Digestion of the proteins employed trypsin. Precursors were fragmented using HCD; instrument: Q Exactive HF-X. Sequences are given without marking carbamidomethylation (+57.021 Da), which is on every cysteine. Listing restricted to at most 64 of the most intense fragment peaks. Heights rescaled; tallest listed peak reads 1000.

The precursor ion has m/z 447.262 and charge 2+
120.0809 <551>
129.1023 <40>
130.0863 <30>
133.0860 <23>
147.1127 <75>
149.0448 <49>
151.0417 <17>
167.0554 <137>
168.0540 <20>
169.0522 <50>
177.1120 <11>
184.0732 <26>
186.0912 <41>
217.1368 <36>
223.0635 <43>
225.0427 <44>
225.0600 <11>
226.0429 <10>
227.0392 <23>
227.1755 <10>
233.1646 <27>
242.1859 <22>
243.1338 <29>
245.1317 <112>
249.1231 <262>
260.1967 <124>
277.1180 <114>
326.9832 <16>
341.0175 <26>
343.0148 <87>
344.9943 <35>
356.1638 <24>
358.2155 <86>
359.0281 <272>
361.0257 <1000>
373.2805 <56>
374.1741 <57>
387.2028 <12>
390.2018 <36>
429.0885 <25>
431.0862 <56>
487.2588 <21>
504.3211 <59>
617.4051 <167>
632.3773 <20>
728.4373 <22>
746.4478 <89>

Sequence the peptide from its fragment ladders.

Precursor at m/z 447.262 and 2+, hence neutral mass 892.509 Da.

y ladder, starting at 19.018 for water plus a proton, read from the C-terminus:
y1 147.1127: +128.0949 = K
y2 260.1967: +113.0840 = L/I
y3 373.2805: +113.0838 = L/I
y4 504.3211: +131.0406 = M
y5 617.4051: +113.0840 = L/I
y6 746.4478: +129.0427 = E
End of the y ladder to MH+: 147.07 = F

The b ladder begins at 1.007 (a proton) and is read from the N-terminus:
b2 277.1180: +276.1107 = a gap (could be E + F, in either order)
b3 390.2018: +113.0838 = L/I

For the matched peptide, FELMILK, the calculated mass is 892.509 Da. The mass differences alone cannot distinguish L from I.

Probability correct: 99%
Annotation: 147.1127 (y1) | 260.1967 (y2) | 373.2805 (y3) | 504.3211 (y4) | 617.4051 (y5) | 746.4478 (y6) | 277.1180 (b2) | 390.2018 (b3) | 129.1023 (y1-18) | 130.0863 (y1-17) | 242.1859 (y2-18) | 728.4373 (y6-18) | 249.1231 (a2) | 356.1638 (int. ELM-18) | 358.2155 (int. LMI) | 374.1741 (int. ELM) | 487.2588 (int. ELMI) | 120.0809 (immonium F)